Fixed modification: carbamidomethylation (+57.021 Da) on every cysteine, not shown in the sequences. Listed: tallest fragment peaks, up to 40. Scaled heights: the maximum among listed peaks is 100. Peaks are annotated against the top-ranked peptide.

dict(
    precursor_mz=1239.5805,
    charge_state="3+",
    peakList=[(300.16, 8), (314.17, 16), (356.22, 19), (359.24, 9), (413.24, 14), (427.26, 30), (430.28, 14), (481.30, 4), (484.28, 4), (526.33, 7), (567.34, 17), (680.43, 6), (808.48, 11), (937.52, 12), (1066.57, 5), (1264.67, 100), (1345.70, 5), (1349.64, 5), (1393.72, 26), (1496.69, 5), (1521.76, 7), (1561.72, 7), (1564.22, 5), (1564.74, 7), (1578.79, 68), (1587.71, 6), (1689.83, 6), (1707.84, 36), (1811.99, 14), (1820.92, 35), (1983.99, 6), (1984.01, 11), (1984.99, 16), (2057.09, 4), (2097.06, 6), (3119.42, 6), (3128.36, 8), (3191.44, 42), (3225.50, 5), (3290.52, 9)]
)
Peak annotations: 359.24 (y3), 430.28 (y4), 567.34 (y5), 680.43 (y6), 808.48 (y7), 937.52 (y8), 1066.57 (y9), 1264.67 (y11), 1393.72 (y12), 1521.76 (y13), 1578.79 (y14), 1707.84 (y15), 1820.92 (y16), 1983.99 (y17), 2097.06 (y18), 3191.44 (y27), 3290.52 (y28), 356.22 (b3), 427.26 (b4), 526.33 (b5), 1689.83 (y15-18), 1587.71 (y27-17^2), 300.16 (internal EAV), 314.17 (internal LEA), 413.24 (internal LEAV)
First choice: LLEAVAENDEEM[+15.9949]MELYLEGQEPTEEQLHAAIR
Probability: 55%
Could also be: LLEAVAENDEEMM[+15.9949]ELYLEGQEPTEEQLHAAIR 45%
The doubt is over which residue is modified.
Organism: Streptomyces rimosus

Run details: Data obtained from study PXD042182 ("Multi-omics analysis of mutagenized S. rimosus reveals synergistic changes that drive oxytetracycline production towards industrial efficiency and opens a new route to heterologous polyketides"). Derived from Streptomyces rimosus subsp. rimosus. Digestion protease: trypsin. Run on Q Exactive HF. Fragment peaks have been charge-reduced to 1+ wherever their charge could be determined.